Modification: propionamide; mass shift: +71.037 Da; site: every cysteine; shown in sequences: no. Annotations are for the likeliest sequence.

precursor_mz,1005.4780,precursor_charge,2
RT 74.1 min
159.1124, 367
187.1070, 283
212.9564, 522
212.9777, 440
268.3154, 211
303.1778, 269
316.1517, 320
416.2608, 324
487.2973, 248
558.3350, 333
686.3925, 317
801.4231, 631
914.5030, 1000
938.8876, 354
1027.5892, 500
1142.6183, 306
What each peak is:
| m/z | ion |
|---|---|
| 303.1778 | y(2)+ |
| 416.2608 | y(3)+ |
| 487.2973 | y(4)+ |
| 558.3350 | y(5)+ |
| 686.3925 | y(6)+ |
| 801.4231 | y(7)+ |
| 914.5030 | y(8)+ |
| 1027.5892 | y(9)+ |
| 1142.6183 | y(10)+ |
| 187.1070 | b(2)+ |
| 316.1517 | b(3)+ |
| 159.1124 | a(2)+ |
What it could be: {"SVEFEEM(ox)DILDQAALQR": 0.99}
Mods: oxidation on M7; Formula: C85H136N22O32S; Monoisotopic mass: 2008.9412 Da; Bond coverage: 11 of 16; Species: Bos taurus; Precursor neutral mass: 2008.941 Da

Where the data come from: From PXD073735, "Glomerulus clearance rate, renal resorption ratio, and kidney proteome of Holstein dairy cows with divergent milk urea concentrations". The sample material stems from Bos taurus. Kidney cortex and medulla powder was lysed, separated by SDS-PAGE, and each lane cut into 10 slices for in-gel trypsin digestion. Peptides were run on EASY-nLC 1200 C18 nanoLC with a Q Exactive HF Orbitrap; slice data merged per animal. Sample conditions: strain: German Holstein; material: kidney cortex and medulla; medium: total mixed ration, 15% crude protein. The sample was digested using trypsin. Data were collected on Q Exactive HF.